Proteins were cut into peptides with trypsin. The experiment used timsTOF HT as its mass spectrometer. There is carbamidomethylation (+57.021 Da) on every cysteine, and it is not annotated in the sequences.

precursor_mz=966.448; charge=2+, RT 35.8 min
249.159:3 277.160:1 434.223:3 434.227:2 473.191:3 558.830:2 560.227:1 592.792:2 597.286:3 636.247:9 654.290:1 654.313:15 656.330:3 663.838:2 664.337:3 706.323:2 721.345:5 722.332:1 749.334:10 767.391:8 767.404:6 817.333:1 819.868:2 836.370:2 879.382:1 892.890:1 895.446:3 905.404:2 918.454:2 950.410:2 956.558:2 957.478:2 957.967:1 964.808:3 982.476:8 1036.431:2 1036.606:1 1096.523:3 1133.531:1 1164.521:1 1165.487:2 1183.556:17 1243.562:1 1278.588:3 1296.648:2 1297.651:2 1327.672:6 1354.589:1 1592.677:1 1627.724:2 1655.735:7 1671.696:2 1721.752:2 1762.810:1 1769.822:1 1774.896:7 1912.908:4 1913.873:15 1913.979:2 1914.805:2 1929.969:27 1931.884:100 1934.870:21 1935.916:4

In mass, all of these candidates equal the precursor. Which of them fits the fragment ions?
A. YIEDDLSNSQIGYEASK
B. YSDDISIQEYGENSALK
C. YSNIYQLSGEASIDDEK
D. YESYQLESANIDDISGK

A fits best. The number of matched b and y ions is 18 for A, 0 for B, 1 for C and 0 for D.

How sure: high
Annotation:
ion	m/z
y4	434.223
y5	597.286
y6	654.313
y7	767.391
y8	895.446
y9	982.476
y10	1096.523
y11	1183.556
y12	1296.648
y15	1655.735
b2	277.160
b5	636.247
b6	749.334
b7	836.370
b8	950.410
b10	1165.487
b11	1278.588
b14	1627.724
y15-NH3++	819.868
a2	249.159
prec	1931.884
y12 isotope	1297.651